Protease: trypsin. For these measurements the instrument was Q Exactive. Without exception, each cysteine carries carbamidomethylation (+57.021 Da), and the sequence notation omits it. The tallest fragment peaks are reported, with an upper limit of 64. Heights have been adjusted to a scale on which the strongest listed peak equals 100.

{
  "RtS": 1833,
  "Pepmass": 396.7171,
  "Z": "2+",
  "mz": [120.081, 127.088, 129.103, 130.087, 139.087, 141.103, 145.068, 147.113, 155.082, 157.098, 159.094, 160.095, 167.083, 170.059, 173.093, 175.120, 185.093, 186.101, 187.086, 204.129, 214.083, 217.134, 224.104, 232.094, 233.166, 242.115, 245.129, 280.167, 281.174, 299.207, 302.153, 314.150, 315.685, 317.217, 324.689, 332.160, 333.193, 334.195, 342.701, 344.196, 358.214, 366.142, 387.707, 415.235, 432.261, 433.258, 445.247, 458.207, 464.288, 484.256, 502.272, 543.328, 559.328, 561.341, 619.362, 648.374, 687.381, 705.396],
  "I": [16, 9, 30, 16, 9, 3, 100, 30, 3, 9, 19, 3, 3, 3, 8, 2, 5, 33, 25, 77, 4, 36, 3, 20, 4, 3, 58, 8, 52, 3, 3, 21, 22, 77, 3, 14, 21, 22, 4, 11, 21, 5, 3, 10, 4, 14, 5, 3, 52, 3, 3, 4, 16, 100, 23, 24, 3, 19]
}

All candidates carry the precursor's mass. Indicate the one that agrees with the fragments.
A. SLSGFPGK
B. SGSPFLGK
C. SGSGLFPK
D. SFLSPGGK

Result: B, SGSPFLGK. Ion matches (b and y): 2 for A, 9 for B, 7 for C and 4 for D.

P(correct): 99%
Ions assigned: 147.11 (y1 +K); 317.22 (y3 +LG); 464.29 (y4 +F); 561.34 (y5 +P); 281.17 (y5 2+); 648.37 (y6 +S); 324.69 (y6 2+); 705.40 (y7 +G); 232.09 (b3 +SGS); 129.10 (y1-H2O); 130.09 (y1-NH3); 299.21 (y3-H2O); 315.69 (y6-H2O 2+); 687.38 (y7-H2O); 344.20 (y7-H2O 2+); 214.08 (b3-H2O); 458.21 (b5-H2O); 157.10 (internal SP-CO); 167.08 (internal SP-H2O); 185.09 (internal SP); 217.13 (internal PF-CO); 224.10 (internal GSP-H2O); 242.12 (internal GSP); 245.13 (internal PF); 314.15 (internal SPF-H2O); 332.16 (internal SPF); 358.21 (internal PFL); 415.24 (internal PFLG); 445.25 (internal SPFL); 120.08 (immonium F)